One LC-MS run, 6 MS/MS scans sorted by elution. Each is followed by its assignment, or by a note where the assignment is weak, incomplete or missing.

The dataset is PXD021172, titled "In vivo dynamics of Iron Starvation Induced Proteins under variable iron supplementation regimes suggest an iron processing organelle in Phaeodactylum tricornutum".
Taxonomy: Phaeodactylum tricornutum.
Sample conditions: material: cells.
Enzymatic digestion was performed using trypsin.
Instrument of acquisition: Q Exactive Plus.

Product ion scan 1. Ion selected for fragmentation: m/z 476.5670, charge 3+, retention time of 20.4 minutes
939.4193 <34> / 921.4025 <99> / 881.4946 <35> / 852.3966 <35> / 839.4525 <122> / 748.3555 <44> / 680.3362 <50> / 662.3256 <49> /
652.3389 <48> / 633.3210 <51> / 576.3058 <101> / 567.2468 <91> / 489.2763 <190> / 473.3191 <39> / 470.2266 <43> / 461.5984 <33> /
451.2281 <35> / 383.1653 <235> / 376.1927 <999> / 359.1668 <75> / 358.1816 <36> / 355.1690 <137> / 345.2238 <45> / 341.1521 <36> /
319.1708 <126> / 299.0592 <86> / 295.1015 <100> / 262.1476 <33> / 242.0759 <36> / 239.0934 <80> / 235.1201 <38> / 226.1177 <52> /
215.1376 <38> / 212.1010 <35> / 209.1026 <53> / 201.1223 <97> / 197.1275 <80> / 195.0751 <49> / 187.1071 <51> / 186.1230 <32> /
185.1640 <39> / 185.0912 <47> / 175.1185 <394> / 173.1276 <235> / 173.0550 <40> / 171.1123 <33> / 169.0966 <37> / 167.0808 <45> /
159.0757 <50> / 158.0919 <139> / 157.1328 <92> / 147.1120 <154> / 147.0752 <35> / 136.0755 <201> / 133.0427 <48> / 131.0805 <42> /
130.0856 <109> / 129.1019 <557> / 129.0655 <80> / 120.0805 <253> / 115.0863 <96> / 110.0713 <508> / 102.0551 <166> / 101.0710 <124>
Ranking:
- SSAHPSLN[+0.9840]GSLGGSR | confident, 99%
Molecular formula: C57H94N20O23; Monoisotopic mass: 1426.6801 Da; Precursor error: -0.6 ppm; Protein match: mannose-6-phosphate isomerase (PMI1, B7FTI5); Protein's organism: Phaeodactylum tricornutum; Precursor neutral mass: 1426.679 Da; Order taken from the database: S1-H4, P5-S6
Annotated peaks: y4 = 376.1927, immonium H = 110.0713, y1 = 175.1185, internal SL-CO = 173.1276, b4 = 383.1653, y5 = 489.2763, y1-NH3 = 158.0919, a4 = 355.1690, y3 = 319.1708, y6 = 576.3058, b10-H2O = 921.4025, internal SL = 201.1223, b6 = 567.2468, y4-NH3 = 359.1668, internal AH = 209.1026, y7 = 633.3210, internal SA = 159.0757, b7 = 680.3362, b7-H2O = 662.3256, a7 = 652.3389, internal PS = 185.0912, internal PS-H2O = 167.0808, y8 = 748.3555, internal SA-CO = 131.0805, internal N[+0.9840]G = 173.0550, internal HP = 235.1201, y4-H2O = 358.1816, a2 = 147.0752, b9 = 852.3966, b10 = 939.4193, internal LG = 171.1123, y2 = 262.1476

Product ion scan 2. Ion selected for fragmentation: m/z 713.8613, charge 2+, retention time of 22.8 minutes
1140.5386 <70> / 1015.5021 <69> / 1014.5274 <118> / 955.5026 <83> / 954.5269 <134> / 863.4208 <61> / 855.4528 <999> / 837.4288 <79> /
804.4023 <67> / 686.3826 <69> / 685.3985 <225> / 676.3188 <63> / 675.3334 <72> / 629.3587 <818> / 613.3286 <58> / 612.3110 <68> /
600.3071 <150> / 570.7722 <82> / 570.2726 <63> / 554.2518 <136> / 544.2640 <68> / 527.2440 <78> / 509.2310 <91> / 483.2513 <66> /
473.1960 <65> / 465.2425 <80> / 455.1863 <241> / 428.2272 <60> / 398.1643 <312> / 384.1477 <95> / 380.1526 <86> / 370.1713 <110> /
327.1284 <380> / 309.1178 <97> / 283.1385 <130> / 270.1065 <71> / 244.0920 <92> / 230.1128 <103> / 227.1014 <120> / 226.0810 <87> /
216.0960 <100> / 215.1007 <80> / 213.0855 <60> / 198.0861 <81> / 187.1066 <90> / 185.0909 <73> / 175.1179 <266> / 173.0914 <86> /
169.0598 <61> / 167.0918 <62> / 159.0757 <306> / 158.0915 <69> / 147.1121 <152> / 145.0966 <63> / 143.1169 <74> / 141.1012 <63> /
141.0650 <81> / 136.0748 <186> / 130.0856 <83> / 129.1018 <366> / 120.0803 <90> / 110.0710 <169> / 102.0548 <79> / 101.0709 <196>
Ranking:
- E[+57.0215]GTGAVPEPGQTVK | unlikely, 30%
- [+57.0215]-EGTGAVPEPGQTVK | unlikely, 5%
Same sequence; the site is what is uncertain.
Precursor neutral mass: 1425.708 Da
Annotated peaks for the first candidate: y8 = 855.4528, y6 = 629.3587, b3-H2O = 327.1284, y1-H2O = 129.1018, a1 = 159.0757, b5-H2O = 455.1863, immonium Q = 101.0709, y1 = 147.1121, b6-H2O = 554.2518, y9 = 954.5269, internal PGQ = 283.1385, internal PE = 227.1014, internal QT = 230.1128, a2 = 216.0960, b4-H2O = 384.1477, b2 = 244.0920, internal PEPGQ = 509.2310, b2-H2O = 226.0810, y1-NH3 = 130.0856, immonium E = 102.0548, y13-NH3²⁺ = 612.3110, internal PGQTV = 483.2513, b5 = 473.1960, y8²⁺ = 428.2272

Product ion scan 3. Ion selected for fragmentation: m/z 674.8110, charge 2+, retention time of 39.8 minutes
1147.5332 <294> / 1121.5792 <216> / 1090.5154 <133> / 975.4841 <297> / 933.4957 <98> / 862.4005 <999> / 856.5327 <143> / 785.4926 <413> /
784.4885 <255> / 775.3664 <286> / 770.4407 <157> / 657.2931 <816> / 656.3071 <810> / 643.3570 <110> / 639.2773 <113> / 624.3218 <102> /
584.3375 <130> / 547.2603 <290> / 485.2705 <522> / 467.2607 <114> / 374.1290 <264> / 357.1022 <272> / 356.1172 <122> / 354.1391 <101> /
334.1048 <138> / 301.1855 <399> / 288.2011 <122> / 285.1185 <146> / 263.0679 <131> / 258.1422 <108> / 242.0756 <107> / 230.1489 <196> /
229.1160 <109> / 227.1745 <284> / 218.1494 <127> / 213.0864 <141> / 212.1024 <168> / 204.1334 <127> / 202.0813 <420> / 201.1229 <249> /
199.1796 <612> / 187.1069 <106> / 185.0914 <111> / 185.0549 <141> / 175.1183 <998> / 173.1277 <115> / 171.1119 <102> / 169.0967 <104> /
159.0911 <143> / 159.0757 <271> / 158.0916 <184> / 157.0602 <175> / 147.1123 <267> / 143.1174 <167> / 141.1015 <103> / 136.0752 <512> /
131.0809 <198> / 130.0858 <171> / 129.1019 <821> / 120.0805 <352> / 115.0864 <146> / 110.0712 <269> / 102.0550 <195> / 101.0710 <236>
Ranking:
- SNGDISVEWE[+57.0215]R | likely, 70%
Precursor neutral mass: 1347.607 Da
Annotated peaks: y6 = 862.4005, y1 = 175.1183, b2 = 202.0813, y7 = 975.4841, y9 = 1147.5332, y3 = 547.2603, y5 = 775.3664, b4-NH3 = 357.1022, b4 = 374.1290, immonium E = 102.0550, y1-NH3 = 158.0916, immonium W = 159.0911, b2-NH3 = 185.0549, y8 = 1090.5154, b4-H2O = 356.1172, b3-NH3 = 242.0756

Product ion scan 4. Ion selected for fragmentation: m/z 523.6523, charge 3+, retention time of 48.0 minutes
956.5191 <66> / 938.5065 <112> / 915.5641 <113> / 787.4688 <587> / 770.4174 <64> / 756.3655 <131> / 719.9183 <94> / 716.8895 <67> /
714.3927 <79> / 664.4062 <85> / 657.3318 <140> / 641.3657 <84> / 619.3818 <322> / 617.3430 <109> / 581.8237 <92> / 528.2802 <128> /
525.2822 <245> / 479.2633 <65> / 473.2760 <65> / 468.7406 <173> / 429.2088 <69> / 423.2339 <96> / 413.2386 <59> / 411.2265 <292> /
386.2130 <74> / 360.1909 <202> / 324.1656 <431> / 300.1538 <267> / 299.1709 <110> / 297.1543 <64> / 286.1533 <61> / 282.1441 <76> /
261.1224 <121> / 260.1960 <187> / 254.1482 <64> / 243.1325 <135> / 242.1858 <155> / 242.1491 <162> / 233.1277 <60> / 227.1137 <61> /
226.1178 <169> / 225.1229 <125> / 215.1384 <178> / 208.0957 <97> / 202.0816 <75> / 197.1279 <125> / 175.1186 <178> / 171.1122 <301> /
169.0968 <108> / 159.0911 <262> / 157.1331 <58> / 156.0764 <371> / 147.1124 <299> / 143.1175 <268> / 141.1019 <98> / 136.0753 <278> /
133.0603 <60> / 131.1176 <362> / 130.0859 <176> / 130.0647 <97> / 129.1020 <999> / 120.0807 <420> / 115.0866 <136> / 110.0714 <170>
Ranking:
- LQGVE[+14.0157]LKPAPYVLK | likely, 75%
- LQGVELK[+14.0157]PAPYVLK | unlikely, 10%
Same sequence; the site is what is uncertain.
Protein match: Transmembrane 9 superfamily member (PTTT1_LOCUS13255, A0A8J9X2B8); Protein's organism: Phaeodactylum tricornutum; Precursor neutral mass: 1567.935 Da
Annotated peaks for the first candidate: y1-H2O = 129.1020, y7 = 787.4688, y5 = 619.3818, y1 = 147.1124, immonium Y = 136.0753, internal GVE[+14.0157] = 300.1538, internal PYV = 360.1909, y2 = 260.1960, y1-NH3 = 130.0859, b2 = 242.1491, y2-H2O = 242.1858, internal PAPYV = 528.2802, b2-NH3 = 225.1229, y8 = 915.5641, b3 = 299.1709, y13-NH3²⁺ = 719.9183, y12²⁺ = 664.4062, internal PAPYVL = 641.3657, b3-NH3 = 282.1441, internal PAPY = 429.2088, internal PYVL = 473.2760, internal GVE[+14.0157]L = 413.2386

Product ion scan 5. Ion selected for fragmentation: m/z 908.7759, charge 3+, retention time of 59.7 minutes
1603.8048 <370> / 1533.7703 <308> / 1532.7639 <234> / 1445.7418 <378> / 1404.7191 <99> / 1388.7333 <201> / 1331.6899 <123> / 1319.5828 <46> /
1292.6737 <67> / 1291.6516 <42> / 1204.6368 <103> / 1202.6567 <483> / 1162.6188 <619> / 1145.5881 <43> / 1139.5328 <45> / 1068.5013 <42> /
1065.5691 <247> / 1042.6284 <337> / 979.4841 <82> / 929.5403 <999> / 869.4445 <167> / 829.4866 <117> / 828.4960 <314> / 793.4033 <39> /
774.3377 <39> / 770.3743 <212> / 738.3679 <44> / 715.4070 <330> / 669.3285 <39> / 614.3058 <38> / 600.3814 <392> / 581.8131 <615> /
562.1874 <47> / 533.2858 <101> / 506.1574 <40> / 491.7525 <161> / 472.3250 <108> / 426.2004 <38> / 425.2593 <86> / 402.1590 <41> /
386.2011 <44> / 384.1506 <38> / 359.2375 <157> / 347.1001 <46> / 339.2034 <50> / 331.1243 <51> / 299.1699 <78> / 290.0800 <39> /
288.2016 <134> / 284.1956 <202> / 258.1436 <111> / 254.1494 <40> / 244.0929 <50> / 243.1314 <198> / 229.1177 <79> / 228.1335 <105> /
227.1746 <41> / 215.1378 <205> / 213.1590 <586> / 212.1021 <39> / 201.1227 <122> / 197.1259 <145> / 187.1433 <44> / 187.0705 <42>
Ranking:
- LEETLTC[+57.0215]DEVELEPPVVTEDLHR picked at isotope +1 | probable, 90%
Molecular formula: C116H187N29O44S; Monoisotopic mass: 2722.3007 Da; Protein match: Ubiquitin carboxyl-terminal hydrolase (PHATRDRAFT_29340, B7G630); Protein's organism: Phaeodactylum tricornutum; Precursor neutral mass: 2723.306 Da (M+1 peak); Order taken from the database: L1-E2, E3-V10, E11-L12, P15-V16, E19-D20, L21-R23
Annotated peaks: y10 = 1162.6188, y10²⁺ = 581.8131, y13 = 1533.7703, y9 = 1065.5691, y6 = 770.3743, a2 = 215.1378, b2 = 243.1314, y7 = 869.4445, y9²⁺ = 533.2858, y3 = 425.2593, y10-NH3 = 1145.5881, y11 = 1291.6516, y5 = 669.3285

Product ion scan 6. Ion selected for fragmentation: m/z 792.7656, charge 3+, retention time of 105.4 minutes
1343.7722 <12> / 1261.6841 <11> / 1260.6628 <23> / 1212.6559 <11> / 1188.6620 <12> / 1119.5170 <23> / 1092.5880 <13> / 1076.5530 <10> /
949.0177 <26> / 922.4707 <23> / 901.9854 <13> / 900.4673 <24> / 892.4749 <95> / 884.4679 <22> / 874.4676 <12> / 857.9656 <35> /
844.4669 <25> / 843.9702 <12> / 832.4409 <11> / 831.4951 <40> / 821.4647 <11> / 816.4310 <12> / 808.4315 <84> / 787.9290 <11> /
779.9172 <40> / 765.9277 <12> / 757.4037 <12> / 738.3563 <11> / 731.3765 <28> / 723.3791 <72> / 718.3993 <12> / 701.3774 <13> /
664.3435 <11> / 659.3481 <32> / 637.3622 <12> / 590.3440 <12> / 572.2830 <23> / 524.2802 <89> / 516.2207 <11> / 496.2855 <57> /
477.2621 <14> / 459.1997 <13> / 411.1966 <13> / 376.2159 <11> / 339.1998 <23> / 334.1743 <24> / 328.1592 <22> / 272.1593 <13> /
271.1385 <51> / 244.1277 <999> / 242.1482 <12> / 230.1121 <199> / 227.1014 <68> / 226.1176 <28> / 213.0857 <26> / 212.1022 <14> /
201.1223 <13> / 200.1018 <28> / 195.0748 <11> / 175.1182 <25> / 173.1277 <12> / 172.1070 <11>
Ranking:
- [+57.0215]-AAQMGILALMVHEQLGVSLLPQ | unlikely, 25%
- AAQMGILALMVH[+57.0215]EQLGVSLLPQ | unlikely, 5%
Same sequence; the site is what is uncertain.
Precursor neutral mass: 2375.275 Da
Annotated peaks for the first candidate: y2 = 244.1277, y2-NH3 = 227.1014, b2 = 200.1018, y2-H2O = 226.1176, y3-H2O = 339.1998, b3 = 328.1592, b4 = 459.1997, internal SL = 201.1223, internal SL-CO = 173.1277, internal QL = 242.1482, a2 = 172.1070, b5 = 516.2207